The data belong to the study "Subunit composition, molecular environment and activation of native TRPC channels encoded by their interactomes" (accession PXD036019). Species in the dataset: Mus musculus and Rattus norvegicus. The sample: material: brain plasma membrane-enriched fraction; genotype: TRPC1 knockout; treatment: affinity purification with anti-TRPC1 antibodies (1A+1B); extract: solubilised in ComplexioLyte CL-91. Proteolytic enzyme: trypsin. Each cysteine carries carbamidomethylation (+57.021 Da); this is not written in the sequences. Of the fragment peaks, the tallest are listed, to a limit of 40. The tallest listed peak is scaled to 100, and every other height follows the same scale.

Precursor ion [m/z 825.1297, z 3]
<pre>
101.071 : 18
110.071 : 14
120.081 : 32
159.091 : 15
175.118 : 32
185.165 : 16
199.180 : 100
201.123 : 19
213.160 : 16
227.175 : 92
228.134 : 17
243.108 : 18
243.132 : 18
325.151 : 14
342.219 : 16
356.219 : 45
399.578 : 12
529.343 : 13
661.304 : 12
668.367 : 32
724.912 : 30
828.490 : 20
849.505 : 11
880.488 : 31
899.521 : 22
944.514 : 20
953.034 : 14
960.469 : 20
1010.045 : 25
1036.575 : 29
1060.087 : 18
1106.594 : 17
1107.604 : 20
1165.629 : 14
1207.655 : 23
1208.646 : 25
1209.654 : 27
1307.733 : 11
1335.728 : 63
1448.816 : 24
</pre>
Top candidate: LLEVNQQSLLGLT(+27.99)HAEAVQLLR
Posterior probability: 0.90
Other candidates: none in contention
Modified residues: formylation on T13
Calculated mass: 2472.3700 Da
Precursor mass error: -1.1 ppm
Share of listed intensity explained: 70%
Bonds covered: 12 of 21
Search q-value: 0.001
Residues the ladder does not order: Q6-L9, G11-L12, E16-V18, Q19-L21
Fragment annotation:
175.118	y1
529.343	y4
828.490	y7
899.521	y8
1036.575	y9
1165.629	y10
1335.728	y12
668.367	y12++
1448.816	y13
724.912	y13++
953.034	y17++
1010.045	y18++
227.175	b2
356.219	b3
880.488	y16-NH3++
944.514	y17-NH3++
199.180	a2
201.123	internal SL
228.134	internal VQ
243.108	internal NQ
243.132	internal LE
101.071	imm Q
110.071	imm H